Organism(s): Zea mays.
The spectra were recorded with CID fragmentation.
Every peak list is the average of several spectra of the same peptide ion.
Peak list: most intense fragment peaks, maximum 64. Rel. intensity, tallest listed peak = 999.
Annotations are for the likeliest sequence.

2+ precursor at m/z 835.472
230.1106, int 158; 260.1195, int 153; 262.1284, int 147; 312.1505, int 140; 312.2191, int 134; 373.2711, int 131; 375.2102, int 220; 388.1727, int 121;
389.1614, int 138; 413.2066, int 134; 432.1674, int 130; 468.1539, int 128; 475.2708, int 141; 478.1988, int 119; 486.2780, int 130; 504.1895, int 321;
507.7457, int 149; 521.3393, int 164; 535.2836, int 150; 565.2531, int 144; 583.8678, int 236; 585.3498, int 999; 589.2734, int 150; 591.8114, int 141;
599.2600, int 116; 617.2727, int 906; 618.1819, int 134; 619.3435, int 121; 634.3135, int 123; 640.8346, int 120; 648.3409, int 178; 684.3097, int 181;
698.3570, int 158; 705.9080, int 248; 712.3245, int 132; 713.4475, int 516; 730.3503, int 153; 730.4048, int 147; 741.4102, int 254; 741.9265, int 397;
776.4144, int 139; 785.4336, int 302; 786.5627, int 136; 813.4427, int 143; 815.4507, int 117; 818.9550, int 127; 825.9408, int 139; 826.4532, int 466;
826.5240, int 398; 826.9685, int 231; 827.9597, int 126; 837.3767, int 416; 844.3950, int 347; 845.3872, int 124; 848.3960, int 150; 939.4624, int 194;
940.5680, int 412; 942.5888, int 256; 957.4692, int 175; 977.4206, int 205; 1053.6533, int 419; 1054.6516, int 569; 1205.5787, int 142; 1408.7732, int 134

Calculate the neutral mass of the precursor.
By the relation M = (m/z − 1.00728) × 2, M is 1668.929 Da.

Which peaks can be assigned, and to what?
mz,ion
260.1195,b_3
262.1284,y_2
375.2102,y_3
389.1614,b_4
504.1895,b_5
583.8678,y_10²⁺
585.3498,y_5
589.2734,a_6
591.8114,b_11²⁺
599.2600,b_6-H2O
617.2727,b_6
648.3409,b_12²⁺
705.9080,y_12²⁺
712.3245,b_7-H2O
713.4475,y_6
730.3503,b_7
741.4102,y_13²⁺
776.4144,y_14-NH3²⁺
826.4532,precursor-H2O²⁺
826.5240,y_7
826.9685,precursor-NH3²⁺
844.3950,b_8
845.3872,b_8 isotope
939.4624,b_9-H2O
940.5680,y_8
957.4692,b_9
1053.6533,y_9
1408.7732,b_13

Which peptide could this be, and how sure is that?
TSAQ(deam)DIINLKPLIDK
Probability correct: 0.99